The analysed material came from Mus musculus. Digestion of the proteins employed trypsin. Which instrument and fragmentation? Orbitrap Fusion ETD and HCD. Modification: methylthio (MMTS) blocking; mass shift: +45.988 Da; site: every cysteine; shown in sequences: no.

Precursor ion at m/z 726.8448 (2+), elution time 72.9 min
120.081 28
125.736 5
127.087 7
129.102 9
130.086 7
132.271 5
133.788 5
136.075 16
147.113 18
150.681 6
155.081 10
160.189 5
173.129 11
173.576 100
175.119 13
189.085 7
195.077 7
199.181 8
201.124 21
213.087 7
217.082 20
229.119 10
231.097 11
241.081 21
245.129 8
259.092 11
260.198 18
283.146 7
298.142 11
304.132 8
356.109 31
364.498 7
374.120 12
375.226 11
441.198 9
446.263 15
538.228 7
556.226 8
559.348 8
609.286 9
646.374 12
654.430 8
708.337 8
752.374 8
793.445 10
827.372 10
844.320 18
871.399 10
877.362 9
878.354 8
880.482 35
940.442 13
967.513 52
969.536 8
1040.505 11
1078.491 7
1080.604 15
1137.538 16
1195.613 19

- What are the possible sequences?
  SEVPGIFCAGADLK
ID confidence: 0.99
Could also be: none in contention

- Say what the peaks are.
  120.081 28 immonium F
125.736 5 ?
127.087 7 ?
129.102 9 y1-H2O
130.086 7 y1-NH3
132.271 5 ?
133.788 5 ?
136.075 16 ?
147.113 18 y1
150.681 6 ?
155.081 10 ?
160.189 5 ?
173.129 11 ?
173.576 100 ?
175.119 13 ?
189.085 7 a2
195.077 7 ?
199.181 8 ?
201.124 21 ?
213.087 7 ?
217.082 20 b2
229.119 10 ?
231.097 11 ?
241.081 21 ?
245.129 8 ?
259.092 11 ?
260.198 18 y2
283.146 7 ?
298.142 11 b3-H2O
304.132 8 ?
356.109 31 ?
364.498 7 ?
374.120 12 ?
375.226 11 y3
441.198 9 ?
446.263 15 y4
538.228 7 ?
556.226 8 ?
559.348 8 ?
609.286 9 ?
646.374 12 ?
654.430 8 ?
708.337 8 ?
752.374 8 ?
793.445 10 ?
827.372 10 ?
844.320 18 ?
871.399 10 ?
877.362 9 ?
878.354 8 ?
880.482 35 ?
940.442 13 ?
967.513 52 ?
969.536 8 ?
1040.505 11 y10
1078.491 7 ?
1080.604 15 ?
1137.538 16 y11
1195.613 19 ?

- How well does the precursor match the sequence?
  Since the calculated m/z is 726.8467, the error works out to -2.6 ppm.

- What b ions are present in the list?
  b2.

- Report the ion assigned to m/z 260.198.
  m/z 260.198 is identified as y2, representing the last 2 residues (LK), charge 1+.

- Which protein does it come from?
  Methylglutaconyl-CoA hydratase, mitochondrial (Auh, Q9JLZ3), residues 106 to 119.